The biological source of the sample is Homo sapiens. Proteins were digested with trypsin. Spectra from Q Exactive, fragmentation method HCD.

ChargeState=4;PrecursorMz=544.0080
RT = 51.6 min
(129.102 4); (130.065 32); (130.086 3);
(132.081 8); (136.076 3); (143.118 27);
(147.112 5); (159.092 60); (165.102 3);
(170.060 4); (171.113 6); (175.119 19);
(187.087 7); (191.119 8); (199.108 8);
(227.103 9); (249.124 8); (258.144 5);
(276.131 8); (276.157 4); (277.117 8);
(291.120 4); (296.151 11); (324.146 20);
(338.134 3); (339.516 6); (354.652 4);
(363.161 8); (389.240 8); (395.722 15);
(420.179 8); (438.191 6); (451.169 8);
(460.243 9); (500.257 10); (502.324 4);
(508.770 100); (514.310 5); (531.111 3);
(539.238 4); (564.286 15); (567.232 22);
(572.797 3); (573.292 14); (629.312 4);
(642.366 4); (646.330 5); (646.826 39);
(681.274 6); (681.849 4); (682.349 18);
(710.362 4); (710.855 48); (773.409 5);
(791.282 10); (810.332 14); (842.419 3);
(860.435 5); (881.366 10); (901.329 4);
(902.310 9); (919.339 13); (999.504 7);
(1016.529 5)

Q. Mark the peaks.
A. {"y1 +R": 175.119, "y6^2+": 395.722, "y7^2+ +Q(+0.98)": 460.243, "y8 +P": 1016.529, "y8^2+": 508.770, "y8^3+": 339.516, "y9^2+ +Q(+0.98)": 573.292, "y10^2+ +F": 646.826, "y11^2+ +A": 682.349, "y12^2+ +G": 710.855, "b2 +HW": 324.146, "b3 +N": 438.191, "b4 +E": 567.232, "b6 +WG": 810.332, "b7 +A": 881.366, "y4-NH3": 514.310, "y5-NH3": 642.366, "y6-NH3": 773.409, "y8-NH3": 999.504, "y8-NH3^2+": 500.257, "y9-H2O^2+": 564.286, "b3-H2O": 420.179, "a2": 296.151, "a4": 539.238, "int Q(+0.98)P-CO": 199.108, "int Q(+0.98)P": 227.103, "int FQ(+0.98)-CO": 249.124, "int FQ(+0.98)": 277.117, "W immonium": 159.092}

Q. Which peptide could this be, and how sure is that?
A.
  HWNEWGAFQ(+0.98)PQ(+0.98)MQSLRR: firm, 98%

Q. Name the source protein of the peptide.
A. Beta-crystallin B1 (CRYBB1, P53674), residues 215 to 231.

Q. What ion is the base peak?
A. You are looking at y8^2+ at m/z 508.770, which corresponds to the last 8 residues (PQMQSLRR), charge 2+.

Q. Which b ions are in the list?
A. b2, b3, b4, b6 and b7.

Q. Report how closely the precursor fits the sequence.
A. The mass error is +3.2 ppm, as the calculated m/z is 544.0063.